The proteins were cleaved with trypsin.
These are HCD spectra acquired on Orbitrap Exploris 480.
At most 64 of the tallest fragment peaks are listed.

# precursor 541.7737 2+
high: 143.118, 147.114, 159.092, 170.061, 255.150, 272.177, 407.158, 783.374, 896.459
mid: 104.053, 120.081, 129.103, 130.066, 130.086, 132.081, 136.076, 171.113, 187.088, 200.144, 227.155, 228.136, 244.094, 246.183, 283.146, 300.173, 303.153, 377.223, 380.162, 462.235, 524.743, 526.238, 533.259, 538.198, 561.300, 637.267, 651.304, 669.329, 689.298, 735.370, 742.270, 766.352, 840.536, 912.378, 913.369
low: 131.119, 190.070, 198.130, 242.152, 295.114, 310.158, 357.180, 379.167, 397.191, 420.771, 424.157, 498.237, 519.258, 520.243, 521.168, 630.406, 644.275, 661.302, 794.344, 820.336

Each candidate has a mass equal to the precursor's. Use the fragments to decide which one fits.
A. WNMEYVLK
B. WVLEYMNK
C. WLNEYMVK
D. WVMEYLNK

C, WLNEYMVK.

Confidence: 0.99
Labelled peaks: [(104.053, "imm. M"), (129.103, "y1-H2O+"), (130.086, "y1-NH3+"), (136.076, "imm. Y"), (147.114, "y1+"), (159.092, "imm. W"), (228.136, "internal LN"), (244.094, "internal NE"), (246.183, "y2+"), (272.177, "a2+"), (295.114, "internal YM"), (300.173, "b2+"), (357.180, "internal LNE"), (377.223, "y3+"), (397.191, "b3-NH3+"), (407.158, "internal NEY"), (424.157, "internal EYM"), (520.243, "internal LNEY"), (526.238, "b4-NH3+"), (533.259, "precursor-NH3++"), (538.198, "internal NEYM"), (669.329, "y5+"), (689.298, "b5-NH3+"), (766.352, "y6-NH3+"), (783.374, "y6+"), (820.336, "b6-NH3+"), (896.459, "y7+")]